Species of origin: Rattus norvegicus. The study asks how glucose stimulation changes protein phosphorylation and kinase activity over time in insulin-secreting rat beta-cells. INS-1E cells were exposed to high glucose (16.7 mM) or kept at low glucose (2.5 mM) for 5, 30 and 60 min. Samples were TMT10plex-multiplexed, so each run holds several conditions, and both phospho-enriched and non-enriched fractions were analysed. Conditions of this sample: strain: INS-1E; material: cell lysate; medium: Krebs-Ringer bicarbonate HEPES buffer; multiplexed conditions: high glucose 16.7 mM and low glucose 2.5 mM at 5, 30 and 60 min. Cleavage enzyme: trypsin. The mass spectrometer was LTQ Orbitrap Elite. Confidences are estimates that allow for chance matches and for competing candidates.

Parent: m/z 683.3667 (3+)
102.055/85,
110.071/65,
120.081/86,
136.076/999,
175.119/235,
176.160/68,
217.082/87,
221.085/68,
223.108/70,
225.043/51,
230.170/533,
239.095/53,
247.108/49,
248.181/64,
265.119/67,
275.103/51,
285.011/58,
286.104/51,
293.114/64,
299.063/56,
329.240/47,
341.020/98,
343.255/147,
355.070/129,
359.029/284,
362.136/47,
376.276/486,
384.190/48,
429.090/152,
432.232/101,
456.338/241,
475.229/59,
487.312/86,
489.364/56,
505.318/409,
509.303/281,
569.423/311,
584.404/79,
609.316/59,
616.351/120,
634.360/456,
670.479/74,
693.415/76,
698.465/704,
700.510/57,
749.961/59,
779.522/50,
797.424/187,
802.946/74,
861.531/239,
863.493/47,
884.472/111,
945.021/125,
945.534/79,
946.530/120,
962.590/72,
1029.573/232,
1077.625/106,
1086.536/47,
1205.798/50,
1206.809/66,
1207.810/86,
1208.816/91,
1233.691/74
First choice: [TMT6plex]-LLLEYTDSSYEEK[TMT6plex] (confident, 99%)
Molecular formula: C87[13C]8H148N16[15N]2O31
Theoretical neutral mass: 2047.0767 Da
Precursor mass error: +0.8 ppm
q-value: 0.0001
Neutral mass: 2047.078 Da
Peak labels:
Imm-Y: 136.076
b4: 698.465
intact tag: 230.170
y1: 376.276
y3: 634.360
y2: 505.318
b3: 569.423
b2: 456.338
b5: 861.531
y4: 797.424
b1: 343.255
y3-H2O: 616.351
int TD: 217.082
y2-H2O: 487.312
Imm-E: 102.055
int YT: 265.119
int EY: 293.114
int EY-H2O: 275.103
int YT-H2O: 247.108